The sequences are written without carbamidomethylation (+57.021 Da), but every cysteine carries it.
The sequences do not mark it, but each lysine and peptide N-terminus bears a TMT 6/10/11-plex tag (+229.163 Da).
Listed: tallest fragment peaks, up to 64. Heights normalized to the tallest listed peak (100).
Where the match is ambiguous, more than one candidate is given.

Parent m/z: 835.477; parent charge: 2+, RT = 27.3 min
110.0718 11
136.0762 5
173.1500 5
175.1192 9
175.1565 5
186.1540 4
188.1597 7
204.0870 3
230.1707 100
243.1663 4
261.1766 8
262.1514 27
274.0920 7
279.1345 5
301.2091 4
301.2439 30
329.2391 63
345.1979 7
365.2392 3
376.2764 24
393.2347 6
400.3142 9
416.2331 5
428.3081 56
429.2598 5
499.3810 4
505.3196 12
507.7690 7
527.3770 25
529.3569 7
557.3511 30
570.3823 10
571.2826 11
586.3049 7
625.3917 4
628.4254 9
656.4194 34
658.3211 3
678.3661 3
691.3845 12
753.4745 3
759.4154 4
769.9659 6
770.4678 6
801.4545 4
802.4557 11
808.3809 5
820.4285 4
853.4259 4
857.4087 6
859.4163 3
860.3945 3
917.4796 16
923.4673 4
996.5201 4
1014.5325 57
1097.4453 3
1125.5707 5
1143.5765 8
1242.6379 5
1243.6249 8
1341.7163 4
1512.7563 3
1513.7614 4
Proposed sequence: VVVEPPEGEEK (confidence 99%)
PTMs: only the fixed ones | Calculated monoisotopic mass: 1668.9340 Da | Share of listed intensity explained: 64% | Bond coverage: 9 of 10 | Organism: Homo sapiens
Fragment matches:
  230.1707 intact tag
  301.2439 a1
  329.2391 b1
  376.2764 y1
  400.3142 a2
  428.3081 b2
  499.3810 a3
  505.3196 y2
  507.7690 y7^2
  527.3770 b3
  628.4254 a4
  656.4194 b4
  691.3845 y4
  753.4745 b5
  820.4285 y5
  917.4796 y6
  996.5201 y7-H2O
  1014.5325 y7
  1125.5707 y8-H2O
  1143.5765 y8
  1242.6379 y9
  1341.7163 y10

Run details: Species: Homo sapiens. Conditions of this sample: run type: fraction series; material: synovial tissue; mixed groups: rheumatoid arthritis pools and osteoarthritis pools; extract: high pH reversed-phase peptide fraction. Cleaved with trypsin. Spectra were recorded on Q Exactive using HCD fragmentation.